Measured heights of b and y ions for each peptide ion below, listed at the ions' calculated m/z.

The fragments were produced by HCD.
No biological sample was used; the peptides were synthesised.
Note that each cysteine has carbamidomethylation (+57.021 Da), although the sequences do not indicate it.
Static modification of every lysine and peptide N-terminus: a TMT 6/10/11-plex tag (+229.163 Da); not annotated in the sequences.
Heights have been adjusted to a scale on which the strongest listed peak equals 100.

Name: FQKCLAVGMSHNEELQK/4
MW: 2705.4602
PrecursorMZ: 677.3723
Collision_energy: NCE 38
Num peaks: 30
252.671 1 y2++
376.276 69 y1+
431.781 7 b3++
504.334 83 y2+
511.797 16 b4++
563.806 9 y7++
568.339 31 b5++
573.314 19 b11+++
603.857 65 b6++
607.322 4 y8++
611.329 68 b12+++
617.418 67 y3+
653.391 52 b7++
654.343 48 b13+++
681.902 100 b8++
697.357 43 b14+++
701.353 2 y10++
735.052 7 b15+++
746.461 42 y4+
747.422 65 b9++
750.888 1 y11++
777.738 1 b16+++
786.406 1 y12++
790.938 88 b10++
859.468 7 b11++
875.504 26 y5+
916.489 2 b12++
989.547 21 y6+
1126.605 2 y7+
1206.707 2 b6+

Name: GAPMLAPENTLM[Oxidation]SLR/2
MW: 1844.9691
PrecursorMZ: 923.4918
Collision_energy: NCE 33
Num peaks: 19
175.119 19 y1+
287.192 30 b1+
288.203 6 y2+
358.229 100 b2+
375.235 6 y3+
455.282 4 b3+
586.322 25 b4+
699.406 33 b5+
744.881 1 y13++
770.443 48 b6+
850.445 3 y7+
996.539 7 b8+
1076.541 11 y9+
1110.582 2 b9+
1147.578 6 y10+
1260.662 1 y11+
1324.713 2 b11+
1471.749 1 b12+
1488.755 9 y13+

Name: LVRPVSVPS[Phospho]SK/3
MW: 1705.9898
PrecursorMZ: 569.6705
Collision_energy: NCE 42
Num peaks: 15
299.716 29 b3++
343.254 57 b1+
348.242 4 b4++
364.183 10 y4++
376.276 88 y1+
397.776 12 b5++
441.292 100 b6++
442.323 38 b2+
463.308 50 y2+
490.826 31 b7++
539.353 8 b8++
598.424 10 b3+
794.545 5 b5+
881.577 23 b6+
980.645 18 b7+

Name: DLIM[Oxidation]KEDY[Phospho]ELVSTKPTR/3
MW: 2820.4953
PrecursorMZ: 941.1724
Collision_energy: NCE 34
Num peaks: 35
175.119 39 y1+
276.167 3 y2+
345.197 100 b1+
365.742 13 y4++
373.219 84 y3+
416.266 14 y5++
458.281 62 b2+
459.782 43 y6++
509.316 18 y7++
538.333 8 b5++
565.858 31 y8++
571.365 60 b3+
602.854 14 b6++
630.380 6 y9++
660.368 52 b7++
718.401 6 b4+
730.477 13 y4+
751.895 40 y10++
781.883 4 b8++
809.408 11 y11++
831.525 11 y5+
846.404 9 b9++
918.557 46 y6+
952.480 6 b11++
1017.625 16 y7+
1052.558 4 y13++
1126.076 4 y14++
1130.709 12 y8+
1204.701 2 b6+
1225.149 4 b14++
1239.160 5 y16++
1259.752 3 y9+
1319.728 3 b7+
1324.199 7 b16++
1502.782 7 y10+

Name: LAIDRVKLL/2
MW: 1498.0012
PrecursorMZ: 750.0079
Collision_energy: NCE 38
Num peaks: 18
343.254 69 b1+
399.755 12 b5++
414.291 46 b2+
429.310 100 y5++
527.375 19 b3+
543.366 3 y7++
578.884 8 y8++
602.444 24 y3+
627.919 50 b7++
642.402 87 b4+
684.461 41 b8++
701.512 25 y4+
798.503 17 b5+
857.613 63 y5+
897.572 6 b6+
972.640 10 y6+
1085.724 9 y7+
1156.761 35 y8+

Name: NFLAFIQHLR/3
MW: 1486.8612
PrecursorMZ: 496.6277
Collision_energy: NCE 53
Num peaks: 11
175.119 29 y1+
213.135 2 y3++
288.203 12 y2+
344.213 100 b1+
425.262 9 y3+
491.282 73 b2+
553.320 9 y4+
604.366 29 b3+
666.405 4 y5+
675.403 12 b4+
813.473 1 y6+